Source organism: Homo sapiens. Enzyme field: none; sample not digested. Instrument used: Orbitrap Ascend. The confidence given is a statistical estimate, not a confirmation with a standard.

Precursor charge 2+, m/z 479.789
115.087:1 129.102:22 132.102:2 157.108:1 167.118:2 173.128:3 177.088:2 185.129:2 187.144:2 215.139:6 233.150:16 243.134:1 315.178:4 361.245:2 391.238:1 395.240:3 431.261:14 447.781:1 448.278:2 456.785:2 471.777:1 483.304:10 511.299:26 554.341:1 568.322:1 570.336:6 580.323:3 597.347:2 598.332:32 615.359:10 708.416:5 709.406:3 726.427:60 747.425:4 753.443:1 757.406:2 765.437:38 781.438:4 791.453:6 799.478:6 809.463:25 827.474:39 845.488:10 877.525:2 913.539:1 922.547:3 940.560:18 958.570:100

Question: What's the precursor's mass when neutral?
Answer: First m/z − 1.00728, then × 2: 957.563 Da.

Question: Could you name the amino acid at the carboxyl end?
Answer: Leucine or isoleucine (L/I).

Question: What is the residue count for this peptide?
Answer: It contains 9 residues.

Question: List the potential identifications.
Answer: RSAPVSKTL (0.99)

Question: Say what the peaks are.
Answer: 132.102 y1 | 215.139 y2-H2O | 233.150 y2 | 315.178 b3 | 361.245 y3 | 448.278 y4 | 483.304 a5 | 511.299 b5 | 570.336 a6 | 580.323 b6-H2O | 598.332 b6 | 708.416 b7-H2O | 709.406 b7-NH3 | 726.427 b7 | 799.478 a8 | 809.463 b8-H2O | 827.474 b8 | 958.570 precursor

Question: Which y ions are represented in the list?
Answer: y1, y2, y3 and y4.

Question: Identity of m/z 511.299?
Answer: The m/z 511.299 peak is b5, meaning the first 5 residues (RSAPV), charge 1+.

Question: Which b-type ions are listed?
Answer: b3, b5, b6, b7 and b8.